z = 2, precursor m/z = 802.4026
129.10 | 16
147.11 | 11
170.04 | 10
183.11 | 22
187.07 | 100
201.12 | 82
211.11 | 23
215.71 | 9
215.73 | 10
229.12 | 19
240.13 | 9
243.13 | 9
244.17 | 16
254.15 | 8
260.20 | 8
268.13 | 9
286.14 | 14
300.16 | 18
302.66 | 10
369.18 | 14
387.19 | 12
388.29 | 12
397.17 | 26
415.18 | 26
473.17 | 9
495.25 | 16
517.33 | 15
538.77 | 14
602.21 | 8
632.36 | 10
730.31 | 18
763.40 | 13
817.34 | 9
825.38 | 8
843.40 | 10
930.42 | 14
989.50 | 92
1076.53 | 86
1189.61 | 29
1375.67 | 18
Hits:
1) EVGEISPEMDEKLK (0.90)
PTMs: none; Chemical formula: C68H114N16O26S; Intensity explained: 83%; Protein: ATP synthase subunit alpha (EmuJ_000720500, A0A068Y4E4); Protein's organism: Echinococcus multilocularis; Precursor neutral mass: 1602.791 Da; Order not shown by the fragments: E1-V2, P7-E8
What each peak is: 187.07 (int GE); 989.50 (y(8)); 1076.53 (y(9)); 201.12 (a(2)); 1189.61 (y(10)); 397.17 (b(4)-H2O); 415.18 (b(4)); 211.11 (b(2)-H2O); 229.12 (b(2)); 1375.67 (y(12)); 730.31 (int PEMDEK); 300.16 (int GEI); 129.10 (y(1)-H2O); 495.25 (y(8)^2); 517.33 (y(4)); 286.14 (b(3)); 538.77 (y(9)^2); 763.40 (y(6)); 387.19 (a(4)); 388.29 (y(3)); 147.11 (y(1)); 632.36 (y(5)); 473.17 (int PEMD); 243.13 (int EI); 268.13 (b(3)-H2O); 602.21 (int PEMDE); 260.20 (y(2))

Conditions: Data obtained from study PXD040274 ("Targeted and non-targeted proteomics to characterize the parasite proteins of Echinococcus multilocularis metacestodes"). The sample derives from Echinococcus multilocularis. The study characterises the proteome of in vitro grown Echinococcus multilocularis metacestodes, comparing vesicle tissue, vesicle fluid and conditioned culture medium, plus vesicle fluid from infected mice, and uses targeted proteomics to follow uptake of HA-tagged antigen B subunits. Vesicle tissue lysed in 8 M urea, reduced, alkylated, short SDS-PAGE, lane cut into five slices, in-gel trypsin digestion; nanoLC C18 40-min gradient on Q Exactive, data-dependent top-10 label-free acquisition. Sample details: material: metacestode vesicle tissue; method: nanoLC C18, Q Exactive, data-dependent label-free. Proteins were subjected to digestion with trypsin. The data were collected using HCD fragmentation.